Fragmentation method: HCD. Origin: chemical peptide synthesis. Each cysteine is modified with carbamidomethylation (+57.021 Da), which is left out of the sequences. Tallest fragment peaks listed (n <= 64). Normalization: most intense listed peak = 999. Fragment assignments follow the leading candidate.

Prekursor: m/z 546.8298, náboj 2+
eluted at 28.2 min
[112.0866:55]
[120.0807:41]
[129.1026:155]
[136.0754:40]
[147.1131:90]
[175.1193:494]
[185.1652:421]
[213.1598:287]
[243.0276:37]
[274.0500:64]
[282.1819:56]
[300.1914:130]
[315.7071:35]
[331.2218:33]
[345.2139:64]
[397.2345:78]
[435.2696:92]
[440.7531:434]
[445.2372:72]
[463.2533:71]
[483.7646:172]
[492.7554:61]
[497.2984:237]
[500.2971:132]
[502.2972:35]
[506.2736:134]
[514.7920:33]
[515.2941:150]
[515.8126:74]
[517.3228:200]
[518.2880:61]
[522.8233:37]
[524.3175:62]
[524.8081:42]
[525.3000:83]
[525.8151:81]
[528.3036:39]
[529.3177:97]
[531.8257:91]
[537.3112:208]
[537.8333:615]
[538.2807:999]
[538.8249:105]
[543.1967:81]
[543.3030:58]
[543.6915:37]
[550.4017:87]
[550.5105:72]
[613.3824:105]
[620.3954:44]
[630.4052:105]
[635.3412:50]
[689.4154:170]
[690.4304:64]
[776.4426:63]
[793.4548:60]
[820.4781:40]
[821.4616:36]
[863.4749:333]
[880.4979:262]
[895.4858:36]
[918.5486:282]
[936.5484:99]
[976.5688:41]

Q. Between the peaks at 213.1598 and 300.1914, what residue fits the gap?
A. The interval measures 87.0316 and matches serine (S), residue mass 87.0320.

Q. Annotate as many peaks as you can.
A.
y1 175.1193
y2 331.2218
y4 517.3228
y5 630.4052
y5²⁺ 315.7071
y6 793.4548
y6²⁺ 397.2345
y7 880.4979
y7²⁺ 440.7531
y8²⁺ 497.2984
b2 213.1598
b3 300.1914
b4 463.2533
b8 918.5486
y4-NH3 500.2971
y5-NH3 613.3824
y6-NH3 776.4426
y7-NH3 863.4749
y8-NH3 976.5688
b3-H2O 282.1819
b4-H2O 445.2372
a2 185.1652
precursor-H2O²⁺ 537.8333
imm. R-NH3 112.0866
imm. Y 136.0754

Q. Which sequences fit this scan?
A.
  VLSYISVRR [99%]